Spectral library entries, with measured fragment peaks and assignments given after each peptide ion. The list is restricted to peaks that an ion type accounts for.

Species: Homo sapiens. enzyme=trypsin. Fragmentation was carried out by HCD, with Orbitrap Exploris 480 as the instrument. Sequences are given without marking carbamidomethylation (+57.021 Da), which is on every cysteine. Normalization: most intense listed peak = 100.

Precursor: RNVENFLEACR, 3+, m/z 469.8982
120.081 100 imm. F
133.043 9 imm. C(cam)
175.119 25 y1
201.122 5 internal VE-CO
229.118 8 internal VE
318.120 7 y2-NH3
335.148 9 y2
342.223 5 a3
370.217 17 b3
406.186 30 y3
499.262 18 b4
517.215 13 y4-H2O
535.228 73 y4
585.310 6 a5
613.305 63 b5
648.309 23 y5
732.376 29 a6
743.339 6 b6-NH3
760.374 32 b6
Estimated probability: 99%

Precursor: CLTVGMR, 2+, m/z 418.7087
133.043 29 a1
158.092 12 y1-NH3
175.118 50 y1
246.126 100 a2
363.183 33 y3
462.244 20 y4
563.295 84 y5
676.385 7 y6
Estimated probability: 98%